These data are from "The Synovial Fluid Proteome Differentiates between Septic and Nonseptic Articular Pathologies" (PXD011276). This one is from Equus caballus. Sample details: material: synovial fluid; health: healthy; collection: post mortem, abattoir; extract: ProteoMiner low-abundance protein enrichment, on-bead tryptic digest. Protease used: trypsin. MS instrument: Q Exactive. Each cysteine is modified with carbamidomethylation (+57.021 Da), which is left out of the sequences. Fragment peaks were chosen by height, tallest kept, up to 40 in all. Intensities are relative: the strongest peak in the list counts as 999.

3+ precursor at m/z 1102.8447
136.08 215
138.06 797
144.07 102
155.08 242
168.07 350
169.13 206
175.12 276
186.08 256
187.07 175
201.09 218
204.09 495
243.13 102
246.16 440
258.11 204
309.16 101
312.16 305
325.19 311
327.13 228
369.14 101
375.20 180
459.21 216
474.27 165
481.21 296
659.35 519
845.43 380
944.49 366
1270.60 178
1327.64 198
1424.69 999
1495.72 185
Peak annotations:
155.08: int(PG)
175.12: y1+
187.07: int(EG)
201.09: int(EA)
243.13: int(LE)
246.16: y2+
258.11: int(QE)
309.16: int(PGPG)
312.16: b3-H2O+
325.19: int(PVQ)
327.13: int(PGGD)
375.20: y3+
459.21: b4+
474.27: y4+
481.21: int(PGPGGD)
659.35: y6+
845.43: y7+
944.49: y8+
1270.60: y12+
1327.64: y13+
1424.69: y14+
1495.72: y15+
Likeliest peptide: ESLEPVQEAGGQAEAEGEAPGPGGDVWGQVEAR
Match confidence: good, 90%
Could also be: none
Modified residues: none
Elemental formula: C139H212N40O54
Monoisotopic mass: 3305.5073 Da
Cleavages seen: 12 of 32
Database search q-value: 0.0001